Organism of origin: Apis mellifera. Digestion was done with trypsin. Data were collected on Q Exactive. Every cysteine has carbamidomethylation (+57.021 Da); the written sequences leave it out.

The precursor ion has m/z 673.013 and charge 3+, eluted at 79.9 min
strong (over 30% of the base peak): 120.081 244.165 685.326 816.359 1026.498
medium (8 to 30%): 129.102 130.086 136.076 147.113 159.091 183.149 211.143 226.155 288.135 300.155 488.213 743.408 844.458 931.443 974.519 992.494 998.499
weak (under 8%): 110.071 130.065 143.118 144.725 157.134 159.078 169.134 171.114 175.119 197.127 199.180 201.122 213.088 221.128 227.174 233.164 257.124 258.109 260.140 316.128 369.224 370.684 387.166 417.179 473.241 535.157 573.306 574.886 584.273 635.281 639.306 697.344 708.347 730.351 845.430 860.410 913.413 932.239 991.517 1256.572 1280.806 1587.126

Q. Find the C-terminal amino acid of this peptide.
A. Lysine, symbol K.

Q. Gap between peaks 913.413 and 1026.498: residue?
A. With a residue mass of 113.084, leucine or isoleucine (L/I) matches the gap of 113.085.

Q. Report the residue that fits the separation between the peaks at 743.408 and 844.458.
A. Measured gap 101.050 versus residue mass 101.048: a match to threonine (T).

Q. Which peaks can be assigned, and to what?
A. 147.113 y1; 244.165 y2; 743.408 y6; 844.458 y7; 991.517 y8; 473.241 b4; 685.326 b6; 816.359 b7; 913.413 b8; 1026.498 b9; 129.102 y1-H2O; 130.086 y1-NH3; 226.155 y2-H2O; 998.499 a9; 183.149 internal PL-CO; 211.143 internal PL; 213.088 internal PD; 260.140 internal TW-CO; 288.135 internal TW; 316.128 internal WE; 387.166 internal WEA; 417.179 internal TWE; 488.213 internal TWEA; 120.081 immonium F; 159.091 immonium W

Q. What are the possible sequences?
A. TSQRPDMPLFTWEAIPK (confidence 99%)

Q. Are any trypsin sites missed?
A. None were missed.

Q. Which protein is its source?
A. Neuroglian isoform X1 (411829, A0A7M7MKH7), residues 1010 to 1026.